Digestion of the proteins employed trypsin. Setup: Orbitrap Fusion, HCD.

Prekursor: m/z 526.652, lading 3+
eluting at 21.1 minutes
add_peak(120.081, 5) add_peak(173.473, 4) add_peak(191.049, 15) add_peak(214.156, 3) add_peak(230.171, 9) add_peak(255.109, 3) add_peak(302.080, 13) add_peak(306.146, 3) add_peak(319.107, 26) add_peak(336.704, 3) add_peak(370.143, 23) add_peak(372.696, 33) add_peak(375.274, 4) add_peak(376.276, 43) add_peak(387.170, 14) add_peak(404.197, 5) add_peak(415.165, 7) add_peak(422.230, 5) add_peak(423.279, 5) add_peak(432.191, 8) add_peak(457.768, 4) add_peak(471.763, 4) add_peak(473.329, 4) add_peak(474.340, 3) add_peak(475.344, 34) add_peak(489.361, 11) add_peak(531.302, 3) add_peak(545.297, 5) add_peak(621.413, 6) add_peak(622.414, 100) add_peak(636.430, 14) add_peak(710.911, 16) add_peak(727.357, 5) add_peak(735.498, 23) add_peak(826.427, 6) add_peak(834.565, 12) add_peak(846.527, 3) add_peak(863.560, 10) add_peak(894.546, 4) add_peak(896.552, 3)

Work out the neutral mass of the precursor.
Using (m/z − 1.00728) × 3, the mass is 1576.934 Da.

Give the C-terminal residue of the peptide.
K = lysine.

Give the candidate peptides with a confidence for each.
[TMT6plex]-NREDVVFLK[TMT6plex] (very high)

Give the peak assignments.
y1+ 376.276
y2+ 489.361
y3+ 636.430
y4+ 735.498
y5+ 834.565
b4++ 372.696
b5++ 422.230
b6++ 471.763
b7++ 545.297
b4-NH3+ 727.357
b5-NH3+ 826.427
Imm-F 120.081
whole tag 230.171

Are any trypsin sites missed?
1 altogether: after R2.

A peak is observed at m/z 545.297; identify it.
The peak at m/z 545.297 is b7++: the first 7 residues (NREDVVF), charge 2+.